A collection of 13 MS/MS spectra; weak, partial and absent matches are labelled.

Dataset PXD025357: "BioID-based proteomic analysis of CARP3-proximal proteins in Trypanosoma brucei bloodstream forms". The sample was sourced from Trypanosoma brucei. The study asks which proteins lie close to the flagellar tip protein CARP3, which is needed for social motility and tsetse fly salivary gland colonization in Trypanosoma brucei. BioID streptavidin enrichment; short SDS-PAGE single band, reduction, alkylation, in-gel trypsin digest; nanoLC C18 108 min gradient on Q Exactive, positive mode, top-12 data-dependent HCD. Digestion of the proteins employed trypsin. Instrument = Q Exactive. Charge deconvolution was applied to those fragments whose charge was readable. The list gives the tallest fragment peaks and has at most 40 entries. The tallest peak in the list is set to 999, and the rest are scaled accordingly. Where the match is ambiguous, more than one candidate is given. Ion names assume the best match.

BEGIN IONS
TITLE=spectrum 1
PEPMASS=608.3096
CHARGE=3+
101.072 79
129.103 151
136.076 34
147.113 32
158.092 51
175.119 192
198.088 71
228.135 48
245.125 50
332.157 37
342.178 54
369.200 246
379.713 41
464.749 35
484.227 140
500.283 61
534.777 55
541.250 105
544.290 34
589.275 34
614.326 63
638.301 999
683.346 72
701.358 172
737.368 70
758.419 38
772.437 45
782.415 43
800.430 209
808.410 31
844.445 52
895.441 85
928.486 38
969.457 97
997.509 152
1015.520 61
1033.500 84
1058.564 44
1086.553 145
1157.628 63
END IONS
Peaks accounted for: {"175.12": "y1", "369.20": "y3", "484.23": "y4", "541.25": "y5", "638.30": "y6", "737.37": "y7", "808.41": "y8", "895.44": "y9", "614.33": "b6", "701.36": "b7", "800.43": "b8", "928.49": "b9", "464.75": "b9^2", "1015.52": "b10", "1086.55": "b11", "158.09": "y1-17", "683.35": "b7-18", "342.18": "b7-18^2", "782.42": "b8-18", "997.51": "b10-18", "534.78": "b11-18^2", "772.44": "a8", "1058.56": "a11", "228.14": "internal VQ", "101.07": "Q immonium"}
Matches:
  SSRPSVSVQSAVPGN[+0.9840]GHR (confidence 98%)
Precursor error: -0.7 ppm; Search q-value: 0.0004; Protein match: Flagellar attachment zone protein 1 conserved domain-containing protein (Tb09.160.1110, Q38FS6); Location: 86-103; Residues the ladder does not order: S1-V6, G16-H17

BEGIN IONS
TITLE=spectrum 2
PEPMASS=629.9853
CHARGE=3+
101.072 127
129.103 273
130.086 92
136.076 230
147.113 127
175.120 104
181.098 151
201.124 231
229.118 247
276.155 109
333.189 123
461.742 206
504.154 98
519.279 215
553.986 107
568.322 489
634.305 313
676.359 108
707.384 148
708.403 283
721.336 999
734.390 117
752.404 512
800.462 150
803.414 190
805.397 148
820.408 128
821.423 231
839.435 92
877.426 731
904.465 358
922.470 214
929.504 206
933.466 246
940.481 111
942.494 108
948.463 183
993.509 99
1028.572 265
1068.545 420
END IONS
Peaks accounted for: {"147.11": "y1", "276.16": "y2", "519.28": "y5", "634.31": "y6", "721.34": "y7", "820.41": "y8", "877.43": "y9", "948.46": "y10", "568.32": "b6", "333.19": "b7^2", "752.40": "b8", "839.44": "b9", "940.48": "b10", "1068.55": "b12", "129.10": "y1-18", "130.09": "y1-17", "734.39": "b8-18", "821.42": "b9-18", "922.47": "b10-18", "461.74": "b10-18^2", "993.51": "b11-18", "201.12": "internal TV", "229.12": "internal VE"}
Matches:
  RPTVGGPSSTAGVSN[+0.9840]GSVEK (confidence 98%)
Precursor error: +0.4 ppm; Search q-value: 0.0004; Protein match: Fatty acid elongase 1 (ELO1, Q57UP8); Location: 283-302; Residues the ladder does not order: R1-G6, G16-V18

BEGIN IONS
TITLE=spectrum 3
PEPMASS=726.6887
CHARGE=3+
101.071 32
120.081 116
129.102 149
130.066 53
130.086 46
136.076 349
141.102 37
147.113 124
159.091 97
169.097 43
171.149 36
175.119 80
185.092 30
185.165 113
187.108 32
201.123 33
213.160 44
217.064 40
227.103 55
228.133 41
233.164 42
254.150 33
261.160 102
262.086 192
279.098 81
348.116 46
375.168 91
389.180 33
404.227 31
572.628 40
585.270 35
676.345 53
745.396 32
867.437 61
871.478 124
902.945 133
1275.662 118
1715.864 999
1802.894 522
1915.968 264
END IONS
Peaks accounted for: {"175.12": "y1", "1275.66": "y10", "745.40": "y12^2", "1715.86": "y14", "1802.89": "y15", "1915.97": "y16", "262.09": "b2", "375.17": "b3", "185.09": "internal SP", "201.12": "internal LS", "227.10": "internal PE", "228.13": "internal NL", "120.08": "F immonium"}
Matches:
  M[+15.9949]NLSPEVDLEEFVTRPER with an M+1 precursor (confidence 65%)

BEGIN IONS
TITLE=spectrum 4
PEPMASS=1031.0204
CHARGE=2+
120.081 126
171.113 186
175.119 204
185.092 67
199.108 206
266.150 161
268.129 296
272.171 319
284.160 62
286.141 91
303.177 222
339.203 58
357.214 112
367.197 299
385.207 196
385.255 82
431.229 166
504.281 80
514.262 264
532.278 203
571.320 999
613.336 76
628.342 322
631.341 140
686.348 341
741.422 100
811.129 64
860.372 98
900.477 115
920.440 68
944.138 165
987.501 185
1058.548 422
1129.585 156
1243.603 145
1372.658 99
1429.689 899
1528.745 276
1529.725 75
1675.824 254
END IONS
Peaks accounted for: {"175.12": "y1", "272.17": "y2", "385.26": "y3", "571.32": "y5", "686.35": "y6", "900.48": "y8", "987.50": "y9", "1058.55": "y10", "1129.59": "y11", "1372.66": "y13", "1429.69": "y14", "1528.75": "y15", "1675.82": "y16", "199.11": "b2", "286.14": "b3", "385.21": "b4", "532.28": "b5", "631.34": "b6", "268.13": "b3-18", "367.20": "b4-18", "514.26": "b5-18", "613.34": "b6-18", "1529.73": "b16-17", "171.11": "a2", "357.21": "a4", "504.28": "a5", "185.09": "internal PS", "266.15": "internal PSV-18", "284.16": "internal PSV", "431.23": "internal PSVF", "120.08": "F immonium"}
Matches:
  TPSVFVGENAASTLN[+0.9840]GEIPR with an M+1 precursor (confidence 90%)
Protein match: Protein kinase, putative (Tb05.27M3.470, Q57Z61); Location: 948-967; Residues the ladder does not order: T1-P2, E8-N9, T13-L14, G16-E17

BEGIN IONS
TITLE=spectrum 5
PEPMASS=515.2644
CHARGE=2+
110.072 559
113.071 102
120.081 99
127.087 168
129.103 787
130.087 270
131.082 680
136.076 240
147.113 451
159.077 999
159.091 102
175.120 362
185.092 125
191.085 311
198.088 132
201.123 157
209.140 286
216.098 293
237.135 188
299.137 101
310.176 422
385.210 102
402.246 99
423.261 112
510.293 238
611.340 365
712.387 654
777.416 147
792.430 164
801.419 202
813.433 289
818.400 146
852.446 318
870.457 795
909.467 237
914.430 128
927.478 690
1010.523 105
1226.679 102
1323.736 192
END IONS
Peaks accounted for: {"147.11": "y1", "310.18": "y2", "423.26": "y3", "510.29": "y4", "611.34": "y5", "712.39": "y6", "813.43": "y7", "870.46": "y8", "927.48": "y9", "159.08": "b2", "216.10": "b3", "129.10": "y1-18", "130.09": "y1-17", "852.45": "y8-18", "909.47": "y9-18", "198.09": "b3-18", "299.14": "b4-18", "131.08": "a2", "201.12": "internal SL", "136.08": "Y immonium"}
Matches:
  TGGTTTSLYK with an M+1 precursor (confidence 90%)
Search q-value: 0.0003; Protein match: Uncharacterized protein (Tb03.48O8.610, Q582U4); Location: 68-77; Residues the ladder does not order: none

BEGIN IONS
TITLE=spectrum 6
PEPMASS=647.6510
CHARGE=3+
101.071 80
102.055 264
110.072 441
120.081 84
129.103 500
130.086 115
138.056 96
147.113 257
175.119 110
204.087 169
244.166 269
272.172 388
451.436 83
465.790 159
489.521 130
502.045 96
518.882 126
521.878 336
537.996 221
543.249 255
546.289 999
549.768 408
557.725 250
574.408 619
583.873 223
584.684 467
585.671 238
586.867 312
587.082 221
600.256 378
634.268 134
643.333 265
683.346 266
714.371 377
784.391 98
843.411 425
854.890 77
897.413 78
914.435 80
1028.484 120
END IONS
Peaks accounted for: {"147.11": "y1", "546.29": "y6", "683.35": "y7", "784.39": "y8", "643.33": "b6", "714.37": "b7", "843.41": "b8", "914.44": "b9", "1028.48": "b10", "897.41": "b18^2", "129.10": "y1-18", "130.09": "y1-17", "101.07": "Q immonium", "102.06": "E immonium", "110.07": "H immonium"}
Matches:
  RWTAAGAEANQTHPSGASK with an M+1 precursor (confidence 99%)
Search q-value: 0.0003; Protein match: PDZ domain-containing protein (TB927.1.4280, Q4GYF0); Location: 266-284; Residues the ladder does not order: R1-G6, P14-S18

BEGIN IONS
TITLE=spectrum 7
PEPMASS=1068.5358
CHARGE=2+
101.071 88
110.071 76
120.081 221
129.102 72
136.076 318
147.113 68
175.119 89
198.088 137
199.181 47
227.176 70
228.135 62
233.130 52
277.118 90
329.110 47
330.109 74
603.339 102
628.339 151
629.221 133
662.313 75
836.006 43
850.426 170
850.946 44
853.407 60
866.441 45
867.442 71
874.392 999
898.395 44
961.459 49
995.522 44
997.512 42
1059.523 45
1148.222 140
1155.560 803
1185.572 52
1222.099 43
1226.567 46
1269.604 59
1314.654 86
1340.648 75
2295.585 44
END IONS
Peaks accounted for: {"147.11": "y1", "662.31": "y5", "874.39": "y7", "1155.56": "y10", "1269.60": "y11", "227.18": "b2", "129.10": "y1-18", "199.18": "a2", "1059.52": "parent-17^2", "277.12": "internal FE", "629.22": "internal PDDWD", "120.08": "F immonium", "136.08": "Y immonium"}
Matches:
  LLFEYTVNPAIPDDWDVK with an M+1 precursor (confidence 85%)
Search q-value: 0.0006; Protein match: TOG domain-containing protein (Tb11.01.7010, Q381P8); Location: 301-318; Residues the ladder does not order: F3-V7, P9-I11, P12-D13, D14-V17

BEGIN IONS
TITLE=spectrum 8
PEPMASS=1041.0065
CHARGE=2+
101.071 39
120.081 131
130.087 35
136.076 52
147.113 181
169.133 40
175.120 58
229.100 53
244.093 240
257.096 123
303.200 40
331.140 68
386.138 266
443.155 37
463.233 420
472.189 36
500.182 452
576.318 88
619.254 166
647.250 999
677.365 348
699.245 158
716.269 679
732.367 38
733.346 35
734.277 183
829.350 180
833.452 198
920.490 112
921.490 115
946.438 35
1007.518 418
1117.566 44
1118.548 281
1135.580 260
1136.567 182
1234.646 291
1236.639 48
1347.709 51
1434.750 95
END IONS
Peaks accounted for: {"147.11": "y1", "303.20": "y3", "463.23": "y4", "576.32": "y5", "677.37": "y6", "833.45": "y8", "920.49": "y9", "1007.52": "y10", "1135.58": "y11", "1234.65": "y12", "1434.75": "y14", "257.10": "b2", "386.14": "b3", "500.18": "b4", "647.25": "b5", "734.28": "b6", "946.44": "b8", "130.09": "y1-17", "1117.57": "y11-18", "1118.55": "y11-17", "716.27": "b6-18", "829.35": "b7-18", "229.10": "a2", "472.19": "a4", "619.25": "a5", "244.09": "internal EN", "101.07": "Q immonium", "120.08": "F immonium", "921.49": "y9+i"}
Matches:
  C[+39.9949]LENFSLVQSSGVTIC[+57.0215]GVK (confidence 75%)

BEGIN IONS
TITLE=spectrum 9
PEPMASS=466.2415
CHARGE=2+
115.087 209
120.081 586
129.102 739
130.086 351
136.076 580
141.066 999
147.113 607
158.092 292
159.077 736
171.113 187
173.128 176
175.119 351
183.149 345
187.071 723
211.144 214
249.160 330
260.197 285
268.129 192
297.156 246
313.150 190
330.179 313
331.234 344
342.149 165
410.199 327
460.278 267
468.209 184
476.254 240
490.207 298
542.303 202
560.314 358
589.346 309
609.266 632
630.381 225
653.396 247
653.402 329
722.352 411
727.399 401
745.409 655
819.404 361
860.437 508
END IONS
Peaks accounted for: {"147.11": "y1", "260.20": "y2", "331.23": "y3", "460.28": "y4", "630.38": "y6", "745.41": "y7", "860.44": "y8", "187.07": "b2", "129.10": "y1-18", "130.09": "y1-17", "727.40": "y7-18", "159.08": "a2"}
Matches:
  ADS[+27.9949]GLEALK (confidence 90%)
Precursor error: +2.8 ppm; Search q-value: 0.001; Protein match: Variant surface glycoprotein MITAT 1.2 (P26332); Location: 102-110; Residues the ladder does not order: G4-L5

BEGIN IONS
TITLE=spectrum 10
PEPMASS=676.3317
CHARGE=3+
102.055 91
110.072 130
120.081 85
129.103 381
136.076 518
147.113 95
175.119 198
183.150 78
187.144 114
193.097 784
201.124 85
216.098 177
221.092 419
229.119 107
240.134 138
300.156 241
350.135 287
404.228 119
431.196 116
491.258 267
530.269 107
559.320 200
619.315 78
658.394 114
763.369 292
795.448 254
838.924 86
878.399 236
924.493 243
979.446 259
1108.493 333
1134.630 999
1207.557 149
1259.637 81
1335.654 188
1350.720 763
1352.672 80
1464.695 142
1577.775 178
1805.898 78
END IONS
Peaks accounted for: {"175.12": "y1", "404.23": "y4", "491.26": "y5", "619.32": "y6", "763.37": "y8", "878.40": "y9", "979.45": "y10", "1108.49": "y11", "1207.56": "y12", "1335.65": "y13", "1464.70": "y14", "1577.78": "y15", "838.92": "y16^2", "1805.90": "y17", "221.09": "b2", "350.14": "b3", "431.20": "b4-18", "193.10": "a2", "201.12": "internal EV-28", "216.10": "internal SQ", "229.12": "internal EV", "102.06": "E immonium", "136.08": "Y immonium"}
Matches:
  GYEVIEKVETN[+0.9840]GSQSGATR with an M+1 precursor (confidence 90%)
Residues the ladder does not order: G1-Y2, G12-S13, G16-T18

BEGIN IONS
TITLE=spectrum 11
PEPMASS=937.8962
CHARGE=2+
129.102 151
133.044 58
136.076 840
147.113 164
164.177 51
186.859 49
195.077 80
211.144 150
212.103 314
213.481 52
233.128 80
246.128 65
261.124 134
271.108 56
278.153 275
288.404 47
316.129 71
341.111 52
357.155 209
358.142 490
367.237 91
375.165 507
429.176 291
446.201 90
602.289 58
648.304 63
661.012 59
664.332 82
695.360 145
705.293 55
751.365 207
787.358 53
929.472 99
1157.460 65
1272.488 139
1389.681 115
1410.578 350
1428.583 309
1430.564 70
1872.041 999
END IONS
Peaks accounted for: {"147.11": "y1", "278.15": "y2", "664.33": "y6", "751.37": "y7", "1157.46": "y10", "1272.49": "y11", "1428.58": "y13", "212.10": "b2", "375.17": "b3", "446.20": "b4", "602.29": "b6", "129.10": "y1-18", "261.12": "y2-17", "1410.58": "y13-18", "195.08": "b2-17", "357.16": "b3-18", "358.14": "b3-17", "429.18": "b4-17", "133.04": "C(cam) immonium", "136.08": "Y immonium"}
Matches:
  NPYAGVDC[+57.0215]MDSGTLDMK with an M+1 precursor (confidence 99%)
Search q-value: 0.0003; Protein match: T-complex protein 1 subunit epsilon (Tb11.01.5860, Q382B2); Location: 482-498; Residues the ladder does not order: N1-P2, G5-V6, C8-D10, G12-D15

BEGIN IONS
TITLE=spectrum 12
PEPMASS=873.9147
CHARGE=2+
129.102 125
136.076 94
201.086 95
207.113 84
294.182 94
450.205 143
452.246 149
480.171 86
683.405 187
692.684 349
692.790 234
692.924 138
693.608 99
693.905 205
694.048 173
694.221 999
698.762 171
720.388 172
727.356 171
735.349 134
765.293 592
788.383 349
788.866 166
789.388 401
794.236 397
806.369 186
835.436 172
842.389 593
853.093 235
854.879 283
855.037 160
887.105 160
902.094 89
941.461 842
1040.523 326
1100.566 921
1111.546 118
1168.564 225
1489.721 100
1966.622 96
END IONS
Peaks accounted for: {"294.18": "y2", "452.25": "y4", "727.36": "y7", "842.39": "y8", "941.46": "y9", "1040.52": "y10", "1111.55": "y11", "1168.56": "y12", "788.87": "y15^2", "450.21": "b4", "806.37": "b8", "129.10": "y1-18", "480.17": "internal AC[+47.9847]KE"}
Matches:
  VAC[+47.9847]KEGAVVDSSTSAFK (confidence 60%)

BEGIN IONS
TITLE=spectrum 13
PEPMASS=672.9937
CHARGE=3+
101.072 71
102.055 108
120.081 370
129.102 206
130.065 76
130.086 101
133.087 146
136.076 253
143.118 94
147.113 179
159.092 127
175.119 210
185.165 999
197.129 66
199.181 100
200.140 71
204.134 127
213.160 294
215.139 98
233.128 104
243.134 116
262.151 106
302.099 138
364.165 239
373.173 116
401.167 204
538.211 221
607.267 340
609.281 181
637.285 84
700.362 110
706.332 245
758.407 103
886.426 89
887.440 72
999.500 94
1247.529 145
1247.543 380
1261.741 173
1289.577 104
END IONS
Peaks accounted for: {"147.11": "y1", "204.13": "y2", "364.17": "y3", "607.27": "y5", "706.33": "y6", "213.16": "b2", "538.21": "b5", "637.29": "b6", "129.10": "y1-18", "130.09": "y1-17", "185.17": "a2", "609.28": "a6", "136.08": "Y immonium", "159.09": "W immonium"}
Matches:
  VIGEDVIPYTSLVGWC[+57.0215]GK, carrying an aluminium ion in place of three protons (+23.958 Da) at an undetermined site (confidence 40%)